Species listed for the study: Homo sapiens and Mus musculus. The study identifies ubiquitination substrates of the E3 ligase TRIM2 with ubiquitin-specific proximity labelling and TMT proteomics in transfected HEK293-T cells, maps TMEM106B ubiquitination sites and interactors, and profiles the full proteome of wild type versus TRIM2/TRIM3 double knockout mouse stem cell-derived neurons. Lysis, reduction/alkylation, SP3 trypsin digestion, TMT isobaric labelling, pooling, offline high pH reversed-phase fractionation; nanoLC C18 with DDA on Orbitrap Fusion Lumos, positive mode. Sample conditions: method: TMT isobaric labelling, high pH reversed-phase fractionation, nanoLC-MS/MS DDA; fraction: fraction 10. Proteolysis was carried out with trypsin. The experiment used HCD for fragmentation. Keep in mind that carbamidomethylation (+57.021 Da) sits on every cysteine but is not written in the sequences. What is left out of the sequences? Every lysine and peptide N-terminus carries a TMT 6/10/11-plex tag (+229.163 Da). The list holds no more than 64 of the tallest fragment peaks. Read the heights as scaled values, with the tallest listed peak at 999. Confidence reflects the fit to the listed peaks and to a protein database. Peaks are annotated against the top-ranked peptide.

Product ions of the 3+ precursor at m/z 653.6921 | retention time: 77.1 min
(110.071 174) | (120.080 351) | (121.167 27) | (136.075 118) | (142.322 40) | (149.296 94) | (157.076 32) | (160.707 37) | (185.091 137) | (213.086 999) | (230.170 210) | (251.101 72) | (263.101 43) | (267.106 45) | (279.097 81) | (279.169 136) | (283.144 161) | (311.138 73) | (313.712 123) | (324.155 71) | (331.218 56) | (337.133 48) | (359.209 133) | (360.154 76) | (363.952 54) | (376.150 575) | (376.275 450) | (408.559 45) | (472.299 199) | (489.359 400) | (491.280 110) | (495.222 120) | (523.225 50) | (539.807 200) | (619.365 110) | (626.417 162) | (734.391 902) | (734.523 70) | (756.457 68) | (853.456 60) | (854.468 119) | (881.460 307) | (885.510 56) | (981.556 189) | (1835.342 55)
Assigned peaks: 110.071 immonium H, 120.080 immonium F, 230.170 intact tag, 263.101 FD internal, 267.106 EH internal, 313.712 y3++, 324.155 PPE internal, 331.218 a1, 359.209 b1, 360.154 DFP internal, 376.275 y1, 472.299 b2, 489.359 y2, 491.280 y6++, 539.807 y7++, 619.365 b3, 626.417 y3, 734.391 b4, 881.460 b5, 981.556 y6
Peptide: EIFDFPPEEHLK - almost certain
Modified residues: only the fixed ones | Molecular formula: C87[13C]8H141N17[15N]2O25 | Mass error: -0.5 ppm | Share of listed intensity explained: 56% | Cleavages seen: 9 of 11 | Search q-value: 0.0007 | From protein: Nesprin-2 (Syne2, Q6ZWQ0) | Organism: Mus musculus | Observed mass: 1958.054 Da | Order taken from the database: P7-E9